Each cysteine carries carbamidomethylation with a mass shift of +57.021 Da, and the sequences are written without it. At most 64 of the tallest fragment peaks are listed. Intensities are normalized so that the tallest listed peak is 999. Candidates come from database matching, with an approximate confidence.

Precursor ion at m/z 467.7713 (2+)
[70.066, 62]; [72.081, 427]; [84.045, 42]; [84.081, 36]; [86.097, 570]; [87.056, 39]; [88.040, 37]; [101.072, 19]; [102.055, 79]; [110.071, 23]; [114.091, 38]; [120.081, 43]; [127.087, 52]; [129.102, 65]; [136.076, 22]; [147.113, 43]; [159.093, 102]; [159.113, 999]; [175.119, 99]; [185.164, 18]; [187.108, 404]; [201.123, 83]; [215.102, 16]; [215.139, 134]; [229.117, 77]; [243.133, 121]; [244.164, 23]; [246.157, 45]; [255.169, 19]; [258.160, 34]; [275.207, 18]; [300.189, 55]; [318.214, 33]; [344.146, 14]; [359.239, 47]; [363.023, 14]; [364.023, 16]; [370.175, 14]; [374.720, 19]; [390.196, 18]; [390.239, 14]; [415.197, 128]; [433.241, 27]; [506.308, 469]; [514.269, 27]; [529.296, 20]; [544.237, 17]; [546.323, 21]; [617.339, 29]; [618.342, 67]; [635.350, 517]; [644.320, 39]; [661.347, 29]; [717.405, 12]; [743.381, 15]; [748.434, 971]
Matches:
#1 SVLEFLAR [99%]
Precursor error: -0.3 ppm
Share of listed intensity explained: 79%
Bonds covered: 6 of 7
Measured neutral mass: 933.528 Da
Fragment annotation:
[70.066, 62] ?; [72.081, 427] imm(V); [84.045, 42] imm(E-H2O); [84.081, 36] ?; [86.097, 570] imm(L/I); [87.056, 39] ?; [88.040, 37] ?; [101.072, 19] ?; [102.055, 79] imm(E); [110.071, 23] ?; [114.091, 38] ?; [120.081, 43] imm(F); [127.087, 52] ?; [129.102, 65] ?; [136.076, 22] ?; [147.113, 43] ?; [159.093, 102] ?; [159.113, 999] a2; [175.119, 99] y1; [185.164, 18] ?; [187.108, 404] b2; [201.123, 83] ?; [215.102, 16] ?; [215.139, 134] int LE-CO; [229.117, 77] ?; [243.133, 121] int LE; [244.164, 23] ?; [246.157, 45] y2; [255.169, 19] ?; [258.160, 34] ?; [275.207, 18] ?; [300.189, 55] b3; [318.214, 33] ?; [344.146, 14] ?; [359.239, 47] y3; [363.023, 14] ?; [364.023, 16] ?; [370.175, 14] ?; [374.720, 19] y6++; [390.196, 18] ?; [390.239, 14] ?; [415.197, 128] ?; [433.241, 27] ?; [506.308, 469] y4; [514.269, 27] ?; [529.296, 20] ?; [544.237, 17] ?; [546.323, 21] ?; [617.339, 29] y5-H2O; [618.342, 67] ?; [635.350, 517] y5; [644.320, 39] ?; [661.347, 29] ?; [717.405, 12] ?; [743.381, 15] ?; [748.434, 971] y6

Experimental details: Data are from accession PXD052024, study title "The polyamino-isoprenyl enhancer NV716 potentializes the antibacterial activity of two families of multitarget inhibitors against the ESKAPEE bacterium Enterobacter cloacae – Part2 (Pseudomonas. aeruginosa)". Sampled organism(s): Pseudomonas aeruginosa BWHPSA046. The protease here was trypsin. MS/MS acquired on Q Exactive Plus. Processing: isotope clusters collapsed and converted to charge 1; other peaks left as measured.